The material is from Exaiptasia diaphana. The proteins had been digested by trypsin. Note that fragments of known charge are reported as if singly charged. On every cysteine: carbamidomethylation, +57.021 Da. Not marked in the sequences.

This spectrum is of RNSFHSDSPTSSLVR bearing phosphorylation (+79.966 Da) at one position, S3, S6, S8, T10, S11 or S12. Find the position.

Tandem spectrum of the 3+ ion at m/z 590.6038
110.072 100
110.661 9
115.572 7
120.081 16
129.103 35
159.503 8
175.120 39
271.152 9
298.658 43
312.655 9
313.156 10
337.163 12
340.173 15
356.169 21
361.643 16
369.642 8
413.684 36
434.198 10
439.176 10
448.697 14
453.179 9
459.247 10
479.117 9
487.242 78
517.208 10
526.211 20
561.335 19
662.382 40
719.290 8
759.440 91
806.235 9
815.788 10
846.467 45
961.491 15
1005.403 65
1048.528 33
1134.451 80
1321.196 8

The modification is placed on S3, which gives RNS(ph)FHSDSPTSSLVR. The fragment evidence, b5^2+ at 361.643 and y10 at 1048.528, agrees with S3 but not with S6. The ions b5^2+ at 361.643, y8 at 846.467 and y10 at 1048.528 fit S3 and not S8. It is S3, and not T10, that fits y6 at 662.382, y7 at 759.440 and y8 at 846.467.

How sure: 99%
Fragment annotation: Imm-H 110.072 | Imm-F 120.081 | y1 175.120 | b2 271.152 | b5-H3PO4^2+ 312.655 | b3-H3PO4 340.173 | b6-H3PO4^2+ 356.169 | b5^2+ 361.643 | b7-H3PO4^2+ 413.684 | b4-H3PO4 487.242 | y5 561.335 | y6 662.382 | y7 759.440 | y8 846.467 | y9 961.491 | y10 1048.528